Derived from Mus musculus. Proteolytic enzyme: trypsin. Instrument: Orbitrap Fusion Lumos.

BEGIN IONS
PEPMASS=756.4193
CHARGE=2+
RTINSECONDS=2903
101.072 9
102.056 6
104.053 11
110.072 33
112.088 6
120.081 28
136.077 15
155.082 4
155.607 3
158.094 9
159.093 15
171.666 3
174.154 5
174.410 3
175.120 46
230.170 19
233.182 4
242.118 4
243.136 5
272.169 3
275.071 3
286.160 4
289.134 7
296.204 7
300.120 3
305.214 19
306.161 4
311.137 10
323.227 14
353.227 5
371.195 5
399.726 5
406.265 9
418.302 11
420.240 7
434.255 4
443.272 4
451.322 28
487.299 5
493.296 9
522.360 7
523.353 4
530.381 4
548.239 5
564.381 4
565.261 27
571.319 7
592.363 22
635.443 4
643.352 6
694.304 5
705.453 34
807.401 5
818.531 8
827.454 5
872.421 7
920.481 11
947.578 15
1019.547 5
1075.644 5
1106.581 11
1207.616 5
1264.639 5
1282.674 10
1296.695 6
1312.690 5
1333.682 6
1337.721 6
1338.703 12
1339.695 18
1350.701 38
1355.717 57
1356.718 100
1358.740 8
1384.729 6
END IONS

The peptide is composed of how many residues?
Length: 10 residues.

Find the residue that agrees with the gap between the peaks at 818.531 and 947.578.
Spacing 129.047 -> glutamate (E), residue mass 129.043.

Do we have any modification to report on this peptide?
Affirmative: a TMTpro tag on the N-terminus.

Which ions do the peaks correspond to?
y1 175.120 | y2 306.161 | y4 565.261 | y5 694.304 | y6 807.401 | y7 920.481 | y8 1019.547 | y9 1106.581 | b1 406.265 | b2 493.296 | b3 592.363 | b4 705.453 | b5 818.531 | b6 947.578 | b7 1075.644 | b9 1337.721 | y1-NH3 158.094 | y2-NH3 289.134 | y4-NH3 548.239 | internal LEQ 371.195 | immonium Q 101.072 | immonium E 102.056 | immonium M 104.053 | immonium R-NH3 112.088 | tag ion 305.214

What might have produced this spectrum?
1. [TMTpro]-TSVLLEQMMR, probability 99%